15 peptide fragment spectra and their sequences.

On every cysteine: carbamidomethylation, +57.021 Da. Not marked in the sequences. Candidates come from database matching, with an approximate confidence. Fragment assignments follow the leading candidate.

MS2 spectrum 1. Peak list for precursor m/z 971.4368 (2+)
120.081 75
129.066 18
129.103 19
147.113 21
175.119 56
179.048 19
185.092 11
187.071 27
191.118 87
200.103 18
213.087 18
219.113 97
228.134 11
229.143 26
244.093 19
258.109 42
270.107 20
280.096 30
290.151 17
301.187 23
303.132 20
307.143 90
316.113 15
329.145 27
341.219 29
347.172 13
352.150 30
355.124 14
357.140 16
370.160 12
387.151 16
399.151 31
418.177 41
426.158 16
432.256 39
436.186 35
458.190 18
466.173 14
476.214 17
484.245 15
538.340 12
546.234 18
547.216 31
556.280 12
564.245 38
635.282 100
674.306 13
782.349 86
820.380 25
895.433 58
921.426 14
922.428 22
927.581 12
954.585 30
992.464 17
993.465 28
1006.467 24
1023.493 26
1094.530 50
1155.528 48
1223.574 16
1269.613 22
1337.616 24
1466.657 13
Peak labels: y5 = 635.282; b2 = 219.113; y2 = 307.143; a2 = 191.118; y6 = 782.349; imm F = 120.081; y7 = 895.433; y9 = 1094.530; internal QE = 258.109; y3-H2O = 418.177; y4 = 564.245; y3 = 436.186; y4-NH3 = 547.216; internal GE = 187.071; internal EAQ = 329.145; y8 = 1023.493; y8-NH3 = 1006.467; y11 = 1337.616; y1 = 147.113; internal EN = 244.093; y1-H2O = 129.103; internal AQ = 200.103; y4-H2O = 546.234; internal AG = 129.066; b5 = 476.214; b3 = 290.151; y10 = 1223.574; internal AGEE = 387.151; internal GEE = 316.113; b4 = 347.172; y12 = 1466.657
Assignment: AFAGEENEAQLFAQECK [99%]
Calculated monoisotopic mass: 1940.8574 Da | Explained intensity: 62% | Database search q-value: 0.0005 | Precursor neutral mass: 1940.859 Da | Residues whose order the peaks leave open: A1-F2

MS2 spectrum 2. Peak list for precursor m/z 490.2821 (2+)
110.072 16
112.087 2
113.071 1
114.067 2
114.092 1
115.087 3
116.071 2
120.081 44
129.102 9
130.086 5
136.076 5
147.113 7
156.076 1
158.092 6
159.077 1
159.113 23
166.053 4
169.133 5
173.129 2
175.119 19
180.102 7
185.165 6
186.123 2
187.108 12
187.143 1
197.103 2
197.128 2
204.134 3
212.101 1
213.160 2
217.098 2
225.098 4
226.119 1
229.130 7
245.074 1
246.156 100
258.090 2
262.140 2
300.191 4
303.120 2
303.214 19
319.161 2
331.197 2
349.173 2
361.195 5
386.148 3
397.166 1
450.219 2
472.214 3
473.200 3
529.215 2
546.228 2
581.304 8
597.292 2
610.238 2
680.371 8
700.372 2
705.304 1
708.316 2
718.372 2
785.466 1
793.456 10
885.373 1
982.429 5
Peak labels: a2 = 159.113; y2 = 303.214; y1 = 175.119; b2 = 187.108; y6 = 793.456; y5 = 680.371; y4 = 581.304; y1-NH3 = 158.092; imm Y = 136.076; b3 = 300.191; imm R-NH3 = 112.087
Assignment: SVLVYDKR [98%]
Calculated monoisotopic mass: 978.5498 Da | Explained intensity: 28% | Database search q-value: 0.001 | Precursor neutral mass: 978.550 Da | Residues whose order the peaks leave open: S1-V2, Y5-D6

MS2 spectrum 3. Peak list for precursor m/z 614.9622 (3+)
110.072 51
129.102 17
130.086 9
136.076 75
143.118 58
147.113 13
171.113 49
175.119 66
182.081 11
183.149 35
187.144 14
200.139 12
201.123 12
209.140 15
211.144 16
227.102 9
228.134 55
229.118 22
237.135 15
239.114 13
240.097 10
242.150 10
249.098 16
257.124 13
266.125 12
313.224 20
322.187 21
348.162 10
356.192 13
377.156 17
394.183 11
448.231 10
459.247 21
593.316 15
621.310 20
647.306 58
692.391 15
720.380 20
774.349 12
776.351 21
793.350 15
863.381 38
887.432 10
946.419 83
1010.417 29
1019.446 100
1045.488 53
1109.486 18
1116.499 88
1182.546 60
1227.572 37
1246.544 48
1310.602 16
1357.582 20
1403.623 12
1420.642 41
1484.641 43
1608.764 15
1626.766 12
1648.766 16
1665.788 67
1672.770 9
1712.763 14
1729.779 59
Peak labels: y8-CH4SO = 946.419; y15-CH4SO = 1665.788; y1 = 175.119; y10-CH4SO = 1182.546; y15 = 1729.779; y5 = 647.306; a2 = 143.118; b3 = 228.134; y9-CH4SO = 1045.488; imm H = 110.072; b2 = 171.113; y10 = 1246.544; y12-H2O = 1484.641; y7 = 863.381; y8 = 1010.417; y6 = 776.351; y3 = 459.247; y2 = 322.187; y11-NH3 = 1357.582; y9 = 1109.486; y11-CH4SO = 1310.602; y14-CH4SO = 1608.764; y15-NH3 = 1712.763; internal GGIQ = 356.192; a3 = 200.139; internal QQH = 394.183; y14 = 1672.770
Assignment: IGGIQQHVM(ox)SEGMHFR [99%]
Calculated monoisotopic mass: 1841.8665 Da | Explained intensity: 55% | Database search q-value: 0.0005 | Precursor neutral mass: 1841.865 Da | Residues whose order the peaks leave open: I4-Q6, G12-M13

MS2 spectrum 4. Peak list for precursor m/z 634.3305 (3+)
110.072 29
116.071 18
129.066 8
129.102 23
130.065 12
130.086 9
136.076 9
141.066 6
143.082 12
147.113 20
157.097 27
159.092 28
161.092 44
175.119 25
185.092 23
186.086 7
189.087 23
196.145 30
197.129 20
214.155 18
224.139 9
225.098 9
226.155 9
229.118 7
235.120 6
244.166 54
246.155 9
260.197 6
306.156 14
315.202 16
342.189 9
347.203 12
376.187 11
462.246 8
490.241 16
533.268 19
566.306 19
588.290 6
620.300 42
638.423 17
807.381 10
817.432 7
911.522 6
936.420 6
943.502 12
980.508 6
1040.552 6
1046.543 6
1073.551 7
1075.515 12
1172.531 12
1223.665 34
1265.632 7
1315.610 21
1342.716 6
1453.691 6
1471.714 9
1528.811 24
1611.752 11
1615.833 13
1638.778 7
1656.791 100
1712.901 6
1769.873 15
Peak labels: y2 = 244.166; a2 = 161.092; y12 = 1223.665; imm H = 110.072; y15 = 1528.811; y1-H2O = 129.102; b2 = 189.087; y1 = 147.113; y6 = 638.423; internal PSPAH = 490.241; y3 = 315.202; internal PAH = 306.156; y16 = 1615.833; y2-H2O = 226.155; y1-NH3 = 130.086; y17 = 1712.901; y9 = 911.522; y13-H2O = 1342.716
Assignment: TSPSPAHPSQGSEPLLAPK [99%]
Calculated monoisotopic mass: 1899.9690 Da | Explained intensity: 35% | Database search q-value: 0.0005 | Protein's organism: Spodoptera frugiperda | Precursor neutral mass: 1899.970 Da | Residues whose order the peaks leave open: T1-S2, P5-H7, P8-Q10, G11-E13, P14-L16

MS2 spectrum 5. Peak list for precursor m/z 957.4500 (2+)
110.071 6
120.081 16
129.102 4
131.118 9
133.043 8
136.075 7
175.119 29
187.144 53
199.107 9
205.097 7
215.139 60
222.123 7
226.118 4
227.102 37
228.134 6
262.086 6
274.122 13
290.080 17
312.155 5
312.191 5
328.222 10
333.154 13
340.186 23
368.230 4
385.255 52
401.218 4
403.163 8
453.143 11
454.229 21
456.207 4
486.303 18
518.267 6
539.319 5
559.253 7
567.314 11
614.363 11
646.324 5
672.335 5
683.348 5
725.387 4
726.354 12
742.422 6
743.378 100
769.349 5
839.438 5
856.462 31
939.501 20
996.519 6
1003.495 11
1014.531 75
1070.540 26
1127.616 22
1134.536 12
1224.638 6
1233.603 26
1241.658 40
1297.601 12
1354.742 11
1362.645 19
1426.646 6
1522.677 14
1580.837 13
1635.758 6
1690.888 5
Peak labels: b2 = 215.139; a2 = 187.144; y3 = 385.255; y7 = 856.462; y1 = 175.119; y10-CH4SO = 1233.603; y9-CH4SO = 1070.540; y8-CH4SO = 939.501; y11-CH4SO = 1362.645; y4 = 486.303; y12-CH4SO = 1522.677; y9 = 1134.536; y10 = 1297.601; y8 = 1003.495; internal CEY = 453.143; y5 = 614.363; b3 = 328.222; imm C(cam) = 133.043; internal LCE = 403.163; imm Y = 136.075; y6 = 742.422; y13-CH4SO = 1635.758; y11 = 1426.646; y7-NH3 = 839.438; internal TPL = 312.191; y3-NH3 = 368.230; y6-NH3 = 725.387
Assignment: TLLCEYMM(ox)NQQTPLR [90%]; TLLCEYM(ox)MNQQTPLR [5%]
The doubt is over which residue is modified.
Calculated monoisotopic mass: 1912.8845 Da | Explained intensity: 46% | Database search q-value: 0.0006 | Precursor neutral mass: 1912.885 Da | Residues whose order the peaks leave open: T1-L2, P13-L14

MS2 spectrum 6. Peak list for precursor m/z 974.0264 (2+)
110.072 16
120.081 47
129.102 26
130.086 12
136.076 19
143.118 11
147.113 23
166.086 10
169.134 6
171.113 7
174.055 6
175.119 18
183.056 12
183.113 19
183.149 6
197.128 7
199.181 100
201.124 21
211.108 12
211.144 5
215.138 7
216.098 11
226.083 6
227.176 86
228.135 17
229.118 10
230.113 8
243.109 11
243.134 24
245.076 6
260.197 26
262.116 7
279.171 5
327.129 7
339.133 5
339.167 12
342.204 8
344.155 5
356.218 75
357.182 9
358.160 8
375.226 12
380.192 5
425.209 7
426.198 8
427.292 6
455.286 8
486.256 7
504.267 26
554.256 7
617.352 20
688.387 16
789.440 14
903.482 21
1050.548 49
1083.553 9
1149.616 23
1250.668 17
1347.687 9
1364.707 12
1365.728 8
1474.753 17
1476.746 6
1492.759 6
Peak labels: a2 = 199.181; b2 = 227.176; b3 = 356.218; y9 = 1050.548; imm F = 120.081; y4 = 504.267; y2 = 260.197; y1-H2O = 129.102; internal IE = 243.134; y1 = 147.113; y10 = 1149.616; y8 = 903.482; internal TV = 201.124; y5 = 617.352; internal TV-H2O = 183.113; y11 = 1250.668; internal VQ = 228.135; y13-H2O = 1474.753; y6 = 688.387; y7 = 789.440; y3 = 375.226; internal EV-H2O = 211.108; y1-NH3 = 130.086; y12 = 1364.707; internal QN = 243.109; internal NT = 216.098; internal EV = 229.118; y12-NH3 = 1347.687; internal IEV = 342.204; b4 = 455.286; internal IED = 358.160; internal IE-CO = 215.138; internal FN = 262.116; y4-H2O = 486.256; y13 = 1492.759; internal ED = 245.076; a4 = 427.292; internal QNT = 344.155
Assignment: LIEVQNTVFNTAIEDLK [99%]
Calculated monoisotopic mass: 1946.0361 Da | Explained intensity: 79% | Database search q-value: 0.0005 | Precursor neutral mass: 1946.038 Da | Residues whose order the peaks leave open: none

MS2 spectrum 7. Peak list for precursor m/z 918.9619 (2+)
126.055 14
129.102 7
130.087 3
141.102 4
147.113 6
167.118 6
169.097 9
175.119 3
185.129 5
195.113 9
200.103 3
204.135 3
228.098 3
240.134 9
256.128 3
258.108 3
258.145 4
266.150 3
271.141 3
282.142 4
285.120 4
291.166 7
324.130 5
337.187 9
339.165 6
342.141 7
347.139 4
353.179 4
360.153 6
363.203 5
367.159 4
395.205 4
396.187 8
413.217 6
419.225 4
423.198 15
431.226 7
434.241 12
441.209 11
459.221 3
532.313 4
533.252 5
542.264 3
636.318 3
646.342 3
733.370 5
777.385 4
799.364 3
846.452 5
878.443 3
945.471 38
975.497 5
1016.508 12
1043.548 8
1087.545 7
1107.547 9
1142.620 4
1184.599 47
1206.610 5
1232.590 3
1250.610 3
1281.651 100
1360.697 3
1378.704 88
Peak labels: y12 = 1281.651; y13 = 1378.704; y11 = 1184.599; y8 = 945.471; y9 = 1016.508; internal PPPAA = 434.241; b6-H2O = 441.209; internal PA = 169.097; internal PP = 195.113; internal PAA = 240.134; internal PPAA = 337.187; a6 = 431.226; b5-H2O = 342.141; y10 = 1087.545; y1-H2O = 129.102; b5 = 360.153; y1 = 147.113; internal PP-CO = 167.118; y4 = 533.252; internal PPPA = 363.203; y6 = 777.385; y2-H2O = 258.145; b4-H2O = 285.120; internal PA-CO = 141.102; y1-NH3 = 130.087; internal EQ = 258.108; internal PAMIE = 542.264; y5 = 646.342; internal PPA = 266.150; b6 = 459.221; y13-H2O = 1360.697
Assignment: GGSTGVPPPAAPAMIEQEK [99%]
Calculated monoisotopic mass: 1835.9087 Da | Explained intensity: 72% | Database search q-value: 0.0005 | Protein's organism: Spodoptera frugiperda | Precursor neutral mass: 1835.909 Da | Residues whose order the peaks leave open: G1-G5, P12-A13, E16-E18

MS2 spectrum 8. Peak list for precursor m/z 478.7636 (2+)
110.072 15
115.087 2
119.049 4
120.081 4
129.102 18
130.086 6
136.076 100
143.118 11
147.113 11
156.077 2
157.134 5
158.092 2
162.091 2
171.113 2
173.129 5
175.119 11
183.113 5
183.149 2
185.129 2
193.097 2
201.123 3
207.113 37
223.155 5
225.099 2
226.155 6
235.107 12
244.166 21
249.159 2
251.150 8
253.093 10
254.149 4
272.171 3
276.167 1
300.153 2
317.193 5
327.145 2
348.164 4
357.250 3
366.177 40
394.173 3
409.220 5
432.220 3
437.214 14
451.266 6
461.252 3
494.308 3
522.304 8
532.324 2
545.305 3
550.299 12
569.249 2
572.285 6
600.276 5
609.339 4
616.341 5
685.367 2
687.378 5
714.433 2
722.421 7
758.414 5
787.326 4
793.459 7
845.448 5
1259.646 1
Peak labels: imm Y = 136.076; internal LDH = 366.177; a2 = 207.113; y2 = 244.166; y1-H2O = 129.102; imm H = 110.072; internal ALDH = 437.214; b2 = 235.107; y1 = 147.113; internal DH = 253.093; internal HI = 251.150; y6 = 722.421; y7 = 793.459; y2-H2O = 226.155; y1-NH3 = 130.086; a5 = 572.285; b5 = 600.276; internal HI-CO = 223.155; internal AL-CO = 157.134; y5 = 609.339; y3 = 357.250; y4 = 494.308; internal DH-CO = 225.099; internal ALD = 300.153; internal AL = 185.129
Assignment: YALDHIPK [99%]
Calculated monoisotopic mass: 955.5127 Da | Explained intensity: 69% | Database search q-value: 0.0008 | Precursor neutral mass: 955.513 Da | Residues whose order the peaks leave open: none

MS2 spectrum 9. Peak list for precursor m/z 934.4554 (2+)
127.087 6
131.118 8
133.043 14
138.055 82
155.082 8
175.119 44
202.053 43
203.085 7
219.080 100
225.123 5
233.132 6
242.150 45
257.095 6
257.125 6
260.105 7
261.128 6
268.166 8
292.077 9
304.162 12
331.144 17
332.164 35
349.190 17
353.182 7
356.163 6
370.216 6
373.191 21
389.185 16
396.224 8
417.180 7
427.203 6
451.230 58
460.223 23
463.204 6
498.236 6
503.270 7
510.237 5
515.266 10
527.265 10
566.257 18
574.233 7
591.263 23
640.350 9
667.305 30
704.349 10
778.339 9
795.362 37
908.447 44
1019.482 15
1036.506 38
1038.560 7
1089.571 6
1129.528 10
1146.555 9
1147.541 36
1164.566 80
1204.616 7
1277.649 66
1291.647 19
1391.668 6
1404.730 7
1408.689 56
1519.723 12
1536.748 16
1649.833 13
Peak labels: b2 = 219.080; y9 = 1164.566; y10 = 1277.649; y3 = 451.230; y11 = 1408.689; internal LQ = 242.150; y1 = 175.119; y7 = 908.447; y8 = 1036.506; y6 = 795.362; y9-NH3 = 1147.541; b3 = 332.164; y5 = 667.305; b5 = 591.263; b4 = 460.223; internal LQM = 373.191; y4 = 566.257; y12 = 1536.748; internal M(ox)LQ = 389.185; y8-NH3 = 1019.482; y13 = 1649.833; y2 = 304.162; y12-NH3 = 1519.723; b5-CH4SO = 527.265; b6 = 704.349; y6-NH3 = 778.339; y9-H2O = 1146.555; b6-CH4SO = 640.350; b2-CH4SO = 155.082; b3-CH4SO = 268.166; b4-CH4SO = 396.224; b5-NH3 = 574.233; internal QM = 260.105; internal M(ox)L = 261.128; y11-NH3 = 1391.668; internal QQ = 257.125; internal M(ox)L-CO = 233.132
Assignment: AM(ox)LQMIQQLQTDFER [99%]
Calculated monoisotopic mass: 1866.8968 Da | Explained intensity: 74% | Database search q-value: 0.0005 | Protein's organism: Spodoptera frugiperda | Precursor neutral mass: 1866.896 Da | Residues whose order the peaks leave open: A1-M2

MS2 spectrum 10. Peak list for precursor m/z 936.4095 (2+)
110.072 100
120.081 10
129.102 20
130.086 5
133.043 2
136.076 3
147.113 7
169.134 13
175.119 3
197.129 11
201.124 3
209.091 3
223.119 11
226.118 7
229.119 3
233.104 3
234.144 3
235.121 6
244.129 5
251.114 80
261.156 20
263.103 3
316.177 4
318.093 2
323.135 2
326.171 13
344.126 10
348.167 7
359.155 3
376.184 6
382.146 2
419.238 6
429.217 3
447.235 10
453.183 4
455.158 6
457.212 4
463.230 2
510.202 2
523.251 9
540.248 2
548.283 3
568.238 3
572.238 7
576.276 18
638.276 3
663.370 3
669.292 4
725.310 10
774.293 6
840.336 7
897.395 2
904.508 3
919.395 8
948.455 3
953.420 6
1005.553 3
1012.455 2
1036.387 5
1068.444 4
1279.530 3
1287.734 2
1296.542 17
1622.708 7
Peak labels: imm H = 110.072; b2 = 251.114; y2 = 261.156; y1-H2O = 129.102; b5 = 576.276; y11 = 1296.542; internal PVE = 326.171; internal PV-CO = 169.134; internal PV = 197.129; a2 = 223.119; b4 = 447.235; y6 = 725.310; internal PMD = 344.126; imm F = 120.081; y4 = 523.251; b8 = 919.395; internal PMDID = 572.238; y1 = 147.113; y7 = 840.336; b3 = 348.167; y8 = 953.420; internal HP = 235.121; y3 = 376.184; a4 = 419.238; y2-NH3 = 244.129; y1-NH3 = 130.086; internal PVEPMD = 669.292; internal VEPM = 457.212; y9 = 1068.444; y5 = 638.276; a5 = 548.283; internal DF = 263.103; y3-NH3 = 359.155; internal VE = 229.119; b2-H2O = 233.104; internal VE-CO = 201.124; internal HPVE = 463.230; internal DSD = 318.093
Assignment: (ac)-AHPVEPMDIDSDFDNK [99%]
Calculated monoisotopic mass: 1870.8043 Da | Explained intensity: 84% | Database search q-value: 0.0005 | Protein's organism: Spodoptera frugiperda | Precursor neutral mass: 1870.804 Da | Residues whose order the peaks leave open: A1-H2, P6-M7

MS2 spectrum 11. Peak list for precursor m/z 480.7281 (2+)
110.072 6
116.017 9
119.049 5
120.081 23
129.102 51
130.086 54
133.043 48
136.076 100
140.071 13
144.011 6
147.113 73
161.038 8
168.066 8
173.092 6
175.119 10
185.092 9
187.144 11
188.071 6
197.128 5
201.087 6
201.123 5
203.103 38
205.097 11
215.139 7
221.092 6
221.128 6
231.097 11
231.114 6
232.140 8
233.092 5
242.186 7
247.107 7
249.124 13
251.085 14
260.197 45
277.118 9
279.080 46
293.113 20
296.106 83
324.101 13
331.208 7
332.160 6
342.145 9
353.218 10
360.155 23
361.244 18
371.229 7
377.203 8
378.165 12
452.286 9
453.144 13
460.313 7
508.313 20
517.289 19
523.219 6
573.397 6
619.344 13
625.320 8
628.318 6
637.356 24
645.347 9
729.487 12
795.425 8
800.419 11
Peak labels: imm Y = 136.076; a2 = 296.106; y1 = 147.113; y1-NH3 = 130.086; y1-H2O = 129.102; a1 = 133.043; y2 = 260.197; y5 = 637.356; imm F = 120.081; internal EFT-H2O = 360.155; internal YE = 293.113; y4 = 508.313; y3 = 361.244; b3 = 453.144; internal FT = 249.124; b2 = 324.101; y5-H2O = 619.344; internal EFT = 378.165; y6 = 800.419; internal TI-CO = 187.144; internal EF = 277.118; internal TI = 215.139; y2-H2O = 242.186; internal FT-CO = 221.128; internal FT-H2O = 231.114; internal TI-H2O = 197.128
Assignment: CYEFTIK [99%]
Calculated monoisotopic mass: 959.4423 Da | Explained intensity: 65% | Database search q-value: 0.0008 | Precursor neutral mass: 959.442 Da | Residues whose order the peaks leave open: none

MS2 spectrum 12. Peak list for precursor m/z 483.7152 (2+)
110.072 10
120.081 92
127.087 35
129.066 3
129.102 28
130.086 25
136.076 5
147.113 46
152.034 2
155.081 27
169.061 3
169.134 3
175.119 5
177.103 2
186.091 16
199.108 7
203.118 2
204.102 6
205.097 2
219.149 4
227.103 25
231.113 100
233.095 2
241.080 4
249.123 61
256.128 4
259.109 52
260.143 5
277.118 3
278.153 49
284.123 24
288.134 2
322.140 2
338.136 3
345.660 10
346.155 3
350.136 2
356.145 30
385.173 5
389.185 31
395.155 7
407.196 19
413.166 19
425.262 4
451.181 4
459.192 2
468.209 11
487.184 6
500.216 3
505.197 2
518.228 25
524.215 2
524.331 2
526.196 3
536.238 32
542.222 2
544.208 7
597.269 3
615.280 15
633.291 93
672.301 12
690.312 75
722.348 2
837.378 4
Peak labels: y5 = 633.291; imm F = 120.081; y6 = 690.312; a2 = 249.123; b2-H2O = 259.109; y2 = 278.153; y1 = 147.113; internal GP-CO = 127.087; y4 = 536.238; y3-H2O = 389.185; internal PEE = 356.145; y1-H2O = 129.102; internal GP = 155.081; y1-NH3 = 130.086; y4-H2O = 518.228; internal PE = 227.103; internal GPE = 284.123; internal GPEE = 413.166; y3 = 407.196; y5-H2O = 615.280; y6-H2O = 672.301; y6^2 = 345.660; internal PE-CO = 199.108; internal PEEM = 487.184; y2-H2O = 260.143; y7 = 837.378; b2 = 277.118; internal PEE-H2O = 338.136; internal FG = 205.097; internal FG-CO = 177.103; b5-H2O = 542.222
Assignment: EFGPEEMK [99%]
Calculated monoisotopic mass: 965.4164 Da | Explained intensity: 79% | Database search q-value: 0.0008 | Precursor neutral mass: 965.416 Da | Residues whose order the peaks leave open: none

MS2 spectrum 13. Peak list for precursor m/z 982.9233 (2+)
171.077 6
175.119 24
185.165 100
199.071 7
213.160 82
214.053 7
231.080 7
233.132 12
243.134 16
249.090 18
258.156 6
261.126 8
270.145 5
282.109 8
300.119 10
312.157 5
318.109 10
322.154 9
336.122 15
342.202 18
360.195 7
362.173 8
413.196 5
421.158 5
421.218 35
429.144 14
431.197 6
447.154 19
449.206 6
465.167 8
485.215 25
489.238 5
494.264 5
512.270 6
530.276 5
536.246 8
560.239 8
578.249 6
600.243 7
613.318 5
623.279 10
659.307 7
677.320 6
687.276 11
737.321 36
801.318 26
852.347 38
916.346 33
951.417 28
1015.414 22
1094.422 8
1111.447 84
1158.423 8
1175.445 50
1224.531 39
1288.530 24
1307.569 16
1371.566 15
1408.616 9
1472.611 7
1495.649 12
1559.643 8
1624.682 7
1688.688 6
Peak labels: a2 = 185.165; y9-CH4SO = 1111.447; b2 = 213.160; y9 = 1175.445; y10-CH4SO = 1224.531; y7-CH4SO = 852.347; y6-CH4SO = 737.321; y3-CH4SO = 421.218; y7 = 916.346; y8-CH4SO = 951.417; y6 = 801.318; y3 = 485.215; y1 = 175.119; y10 = 1288.530; y8 = 1015.414; b3 = 342.202; internal TM(ox) = 249.090; internal LE = 243.134; y11-CH4SO = 1371.566; internal STM(ox) = 336.122; internal M(ox)I-CO = 233.132; y5 = 687.276; y5-CH4SO = 623.279; y2 = 322.154; internal M(ox)I = 261.126; y13-CH4SO = 1559.643; internal TM(ox)I = 362.173; internal ESTM(ox) = 465.167; y9-NH3 = 1158.423; y4-CH4SO = 536.246; y4 = 600.243; y12-CH4SO = 1472.611; b6-H2O = 659.307; internal TM(ox)-H2O = 231.080; b6 = 677.320; internal STM(ox)I = 449.206; b5-H2O = 512.270; y2-CH4SO = 258.156; y14-CH4SO = 1688.688; b6-CH4SO = 613.318; internal M(ox)IC = 421.158
Assignment: VLESTM(ox)ICVDNSDYM(ox)R [99%]
Calculated monoisotopic mass: 1963.8326 Da | Explained intensity: 82% | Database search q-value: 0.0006 | Precursor neutral mass: 1963.832 Da | Residues whose order the peaks leave open: V1-L2, S4-M6

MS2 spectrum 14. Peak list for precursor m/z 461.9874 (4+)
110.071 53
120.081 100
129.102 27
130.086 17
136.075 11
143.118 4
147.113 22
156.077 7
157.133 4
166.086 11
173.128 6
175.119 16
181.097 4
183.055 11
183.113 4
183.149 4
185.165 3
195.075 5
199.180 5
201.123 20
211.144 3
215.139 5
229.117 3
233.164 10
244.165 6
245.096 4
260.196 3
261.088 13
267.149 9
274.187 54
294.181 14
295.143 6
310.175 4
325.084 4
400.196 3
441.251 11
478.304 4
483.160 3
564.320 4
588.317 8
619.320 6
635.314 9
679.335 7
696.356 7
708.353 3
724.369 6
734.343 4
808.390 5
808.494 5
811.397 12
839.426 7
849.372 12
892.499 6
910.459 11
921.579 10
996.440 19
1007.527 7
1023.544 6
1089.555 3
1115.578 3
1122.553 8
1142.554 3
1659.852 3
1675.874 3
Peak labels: imm F = 120.081; imm H = 110.071; y1-H2O = 129.102; y1 = 147.113; y1-NH3 = 130.086; y2 = 294.181; y7 = 910.459; y3 = 441.251; y4 = 588.317; y6 = 839.426; b3-CH4SO = 295.143; y8 = 1023.544; b2-NH3 = 195.075; y5-NH3 = 708.353
Assignment: NPM(ox)VLNHLANHFFFK [99%]
Calculated monoisotopic mass: 1843.9192 Da | Explained intensity: 44% | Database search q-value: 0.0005 | Precursor neutral mass: 1843.920 Da | Residues whose order the peaks leave open: N1-H7, N10-H11

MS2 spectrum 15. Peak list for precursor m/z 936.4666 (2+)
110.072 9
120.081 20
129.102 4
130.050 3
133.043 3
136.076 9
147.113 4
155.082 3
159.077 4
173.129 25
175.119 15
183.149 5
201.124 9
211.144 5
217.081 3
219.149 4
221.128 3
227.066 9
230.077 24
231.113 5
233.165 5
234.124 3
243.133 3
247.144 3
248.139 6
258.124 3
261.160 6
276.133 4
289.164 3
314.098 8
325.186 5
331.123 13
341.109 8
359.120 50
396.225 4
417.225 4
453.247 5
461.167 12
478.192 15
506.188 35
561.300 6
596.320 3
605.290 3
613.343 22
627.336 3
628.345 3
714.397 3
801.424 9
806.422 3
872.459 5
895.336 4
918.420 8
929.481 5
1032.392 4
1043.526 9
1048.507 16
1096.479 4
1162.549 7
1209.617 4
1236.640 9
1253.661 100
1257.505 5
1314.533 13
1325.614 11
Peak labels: y11 = 1253.661; b3 = 359.120; b4 = 506.188; internal DN = 230.077; y5 = 613.343; imm F = 120.081; y1 = 175.119; a4 = 478.192; a3 = 331.123; y7 = 801.424; y11-NH3 = 1236.640; y9 = 1043.526; b2-H2O = 227.066; b3-H2O = 341.109; internal FI = 261.160; y8 = 929.481; internal IP = 211.144; internal IP-CO = 183.149; internal FI-CO = 233.165; internal PLN = 325.186; internal PLNQ = 453.247; y3 = 417.225; a2 = 217.081; y2 = 289.164; y5-NH3 = 596.320; y6 = 714.397; b1 = 130.050; y11^2 = 627.336
Assignment: (ac)-SDNFIPLNQSTPVQNR [99%]
Calculated monoisotopic mass: 1870.9173 Da | Explained intensity: 64% | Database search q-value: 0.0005 | Precursor neutral mass: 1870.919 Da | Residues whose order the peaks leave open: D2-N3, P6-L7, P12-V13

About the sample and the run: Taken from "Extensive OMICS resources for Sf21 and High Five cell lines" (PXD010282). The study's record names Spodoptera frugiperda and Trichoplusia ni. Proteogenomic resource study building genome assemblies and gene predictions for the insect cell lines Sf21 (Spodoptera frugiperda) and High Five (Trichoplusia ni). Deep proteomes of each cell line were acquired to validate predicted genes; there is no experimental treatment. The peptides result from digestion with trypsin. The peak lists were processed by MaxQuant, which moves fragments of known charge to their 1+ m/z.